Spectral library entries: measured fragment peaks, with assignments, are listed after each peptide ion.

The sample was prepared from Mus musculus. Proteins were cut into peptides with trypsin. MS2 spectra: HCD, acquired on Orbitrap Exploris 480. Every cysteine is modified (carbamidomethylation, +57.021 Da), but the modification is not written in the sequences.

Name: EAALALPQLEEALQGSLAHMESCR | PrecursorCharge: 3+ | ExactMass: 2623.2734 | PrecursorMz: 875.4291
114.2778:5
114.3335:5
120.0809:2
157.1333:2 [int. AL-28]
173.0922:3 [a2]
185.1283:4 [int. AL]
201.0873:8 [b2]
226.1185:10 [int. PQ]
254.1131:3 [b3-18]
256.1657:7 [int. AAL]
272.1241:15 [b3]
314.1711:3 [int. EAL]
327.2032:4 [int. AALA]
339.2031:9 [int. LPQ]
343.1614:5
357.2133:4 [a4]
367.1980:10 [b4-18]
385.2080:9 [b4]
411.2259:3
422.1816:4 [y3]
428.2519:5 [a5]
438.2346:11 [b5-18]
453.2715:2
456.2456:19 [b5]
468.2444:4 [int. PQLE]
524.3093:3
541.3356:3 [a6]
551.2260:3 [y4]
569.3321:6 [b6]
597.2905:3 [int. PQLEE]
668.3270:4 [int. PQLEEA]
682.2607:5 [y5]
685.9916:11
723.6876:3
781.4116:5
794.8721:2 [y14^2]
819.3226:8 [y6]
859.3856:4 [y15^2]
890.3585:7 [y7]
909.4622:3
915.9312:5 [y16^2]
971.4523:3 [y17-17^2]
979.9625:3 [y17^2]
1003.4343:2 [y8]
1010.9778:3
1011.4628:3
1019.4870:5 [y18-18^2]
1019.9738:7 [y18-17^2]
1028.4866:100 [y18^2]
1029.9680:10
1085.0328:18 [y19^2]
1086.0131:8
1086.5009:2
1090.4773:3 [y9]
1120.5513:15 [y20^2]
1147.4993:14 [y10]
1177.0892:4 [y21^2]
1212.6096:3 [y22^2]
1275.5597:11 [y11]
1388.6376:6 [y12]
1459.6737:4 [y13]
1588.7273:4 [y14]
1589.7543:2
1717.7745:3 [y15]
//
Est. probability: 90%